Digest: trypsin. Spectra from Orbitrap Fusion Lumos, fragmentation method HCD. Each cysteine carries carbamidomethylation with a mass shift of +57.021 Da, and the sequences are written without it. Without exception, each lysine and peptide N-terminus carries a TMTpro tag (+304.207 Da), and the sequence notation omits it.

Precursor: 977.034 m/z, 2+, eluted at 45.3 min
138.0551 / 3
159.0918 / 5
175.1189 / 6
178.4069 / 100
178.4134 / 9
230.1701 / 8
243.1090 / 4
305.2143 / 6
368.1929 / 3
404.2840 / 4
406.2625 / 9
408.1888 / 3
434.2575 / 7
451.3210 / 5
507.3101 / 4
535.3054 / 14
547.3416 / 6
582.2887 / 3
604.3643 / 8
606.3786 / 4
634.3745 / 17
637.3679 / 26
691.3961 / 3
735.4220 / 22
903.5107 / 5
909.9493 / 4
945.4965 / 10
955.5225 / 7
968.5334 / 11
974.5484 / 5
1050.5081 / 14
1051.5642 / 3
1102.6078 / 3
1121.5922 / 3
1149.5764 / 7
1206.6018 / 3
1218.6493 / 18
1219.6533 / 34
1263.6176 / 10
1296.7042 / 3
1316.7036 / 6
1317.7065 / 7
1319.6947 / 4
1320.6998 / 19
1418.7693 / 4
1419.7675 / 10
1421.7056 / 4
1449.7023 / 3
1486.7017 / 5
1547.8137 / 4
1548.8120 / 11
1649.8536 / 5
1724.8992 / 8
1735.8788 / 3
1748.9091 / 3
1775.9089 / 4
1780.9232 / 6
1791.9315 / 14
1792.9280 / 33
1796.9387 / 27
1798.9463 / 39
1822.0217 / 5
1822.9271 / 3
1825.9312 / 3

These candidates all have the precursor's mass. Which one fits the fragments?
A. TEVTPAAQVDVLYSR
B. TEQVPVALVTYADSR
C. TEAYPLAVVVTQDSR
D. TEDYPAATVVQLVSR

TEVTPAAQVDVLYSR, labeled A.

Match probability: 99%
Ions assigned: 175.1189: y1; 305.2143: tag ion; 368.1929: internal PAAQ; 406.2625: b1; 408.1888: y3-NH3; 507.3101: a2; 535.3054: b2; 582.2887: internal PAAQVD; 606.3786: a3; 634.3745: b3; 637.3679: y5; 735.4220: b4; 903.5107: b6; 974.5484: b7; 1102.6078: b8; 1121.5922: y10; 1218.6493: y11; 1316.7036: b10; 1317.7065: b10 isotope; 1319.6947: y12; 1418.7693: y13; 1547.8137: y14